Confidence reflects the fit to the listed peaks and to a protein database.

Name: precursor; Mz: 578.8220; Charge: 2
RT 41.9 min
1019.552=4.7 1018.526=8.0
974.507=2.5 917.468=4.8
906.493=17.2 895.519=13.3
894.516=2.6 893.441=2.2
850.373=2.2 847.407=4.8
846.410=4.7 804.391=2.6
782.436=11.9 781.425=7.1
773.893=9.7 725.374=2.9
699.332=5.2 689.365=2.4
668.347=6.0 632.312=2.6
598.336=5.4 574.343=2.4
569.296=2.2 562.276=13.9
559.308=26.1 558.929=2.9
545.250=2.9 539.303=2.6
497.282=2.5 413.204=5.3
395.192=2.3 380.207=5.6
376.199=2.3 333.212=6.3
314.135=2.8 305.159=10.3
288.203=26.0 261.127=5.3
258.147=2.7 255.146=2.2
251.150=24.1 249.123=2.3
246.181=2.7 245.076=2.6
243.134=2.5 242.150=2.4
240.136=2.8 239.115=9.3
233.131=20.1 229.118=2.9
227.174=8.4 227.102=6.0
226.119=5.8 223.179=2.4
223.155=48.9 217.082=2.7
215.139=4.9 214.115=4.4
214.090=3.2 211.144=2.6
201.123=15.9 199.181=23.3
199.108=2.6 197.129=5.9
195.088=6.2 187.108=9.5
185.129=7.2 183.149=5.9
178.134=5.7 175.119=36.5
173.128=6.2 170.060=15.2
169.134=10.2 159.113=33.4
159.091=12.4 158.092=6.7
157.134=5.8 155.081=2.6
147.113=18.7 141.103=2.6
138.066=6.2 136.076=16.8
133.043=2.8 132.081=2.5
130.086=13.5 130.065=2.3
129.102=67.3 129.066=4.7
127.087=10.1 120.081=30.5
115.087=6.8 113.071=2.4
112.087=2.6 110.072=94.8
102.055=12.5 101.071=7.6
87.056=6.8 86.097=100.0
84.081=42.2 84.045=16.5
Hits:
1. HIFTVPESVK [confident]
Molecular formula: C54H85N13O15
Theoretical neutral mass: 1155.6288 Da
Error: +0.6 ppm
Explained intensity: 49%
Bond coverage: 5 of 9
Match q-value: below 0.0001
Source protein: Exocyst complex component Sec6 (DPMN_183114, A0A9D4DH04)
Neutral mass: 1155.629 Da
Order not fixed by the main ion series: H1-I2, F3-V5, P6-E7
What each peak is: 84.045 [E-18 immonium]; 84.081 [K-17 immonium]; 86.097 [L/I immonium]; 102.055 [E immonium]; 110.072 [H immonium]; 120.081 [F immonium]; 129.102 [y1-18]; 130.086 [y1-17]; 147.113 [y1]; 223.155 [a2]; 246.181 [y2]; 251.150 [b2]; 314.135 [int(PES)]; 333.212 [y3]; 380.207 [b3-18]; 413.204 [int(VPES)]; 559.308 [y5]; 598.336 [b5]; 906.493 [y8]

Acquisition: Source organism: Dreissena polymorpha. The digest was prepared with trypsin. Measured on Q Exactive.